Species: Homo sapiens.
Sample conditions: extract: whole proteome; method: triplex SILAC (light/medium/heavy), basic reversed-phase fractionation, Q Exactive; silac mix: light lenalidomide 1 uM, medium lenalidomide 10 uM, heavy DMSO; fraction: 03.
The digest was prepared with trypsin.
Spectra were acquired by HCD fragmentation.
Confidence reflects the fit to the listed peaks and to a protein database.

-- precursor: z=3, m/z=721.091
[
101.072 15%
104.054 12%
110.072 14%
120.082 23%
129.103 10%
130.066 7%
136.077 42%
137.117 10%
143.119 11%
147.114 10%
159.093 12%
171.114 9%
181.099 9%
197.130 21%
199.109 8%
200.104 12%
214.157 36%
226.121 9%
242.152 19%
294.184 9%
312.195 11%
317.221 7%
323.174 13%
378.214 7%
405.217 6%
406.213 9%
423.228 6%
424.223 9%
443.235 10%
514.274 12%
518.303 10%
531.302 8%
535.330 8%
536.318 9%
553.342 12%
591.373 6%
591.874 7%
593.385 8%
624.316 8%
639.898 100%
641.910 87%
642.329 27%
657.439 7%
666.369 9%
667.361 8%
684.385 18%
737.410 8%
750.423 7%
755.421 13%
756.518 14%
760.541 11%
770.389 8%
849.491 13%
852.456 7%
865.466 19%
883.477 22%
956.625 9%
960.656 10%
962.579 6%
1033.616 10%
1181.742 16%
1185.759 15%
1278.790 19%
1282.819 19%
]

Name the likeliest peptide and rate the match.
QLPTLMAQPPQTVVQVLAVK - 99%

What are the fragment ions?
147.114: y1 | 317.221: y3 | 657.439: y6 | 756.518: y7 | 956.625: y9 | 1181.742: y11 | 591.373: y11++ | 1278.790: y12 | 639.898: y12++ | 242.152: b2 | 553.342: b5 | 684.385: b6 | 755.421: b7 | 883.477: b8 | 129.103: y1-H2O | 423.228: b4-NH3 | 535.330: b5-H2O | 536.318: b5-NH3 | 666.369: b6-H2O | 667.361: b6-NH3 | 737.410: b7-H2O | 865.466: b8-H2O | 101.072: a1 | 214.157: a2 | 143.119: internal AV-CO | 171.114: internal AV | 181.099: internal PT-H2O | 199.109: internal PT | 200.104: internal AQ | 226.121: internal QP | 294.184: internal LPT-H2O | 312.195: internal LPT | 323.174: internal QPP | 424.223: internal PPQT | 443.235: internal PTLM | 514.274: internal PTLMA | 104.054: immonium M | 591.874: y11++ isotope

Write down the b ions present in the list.
b2, b5, b6, b7 and b8.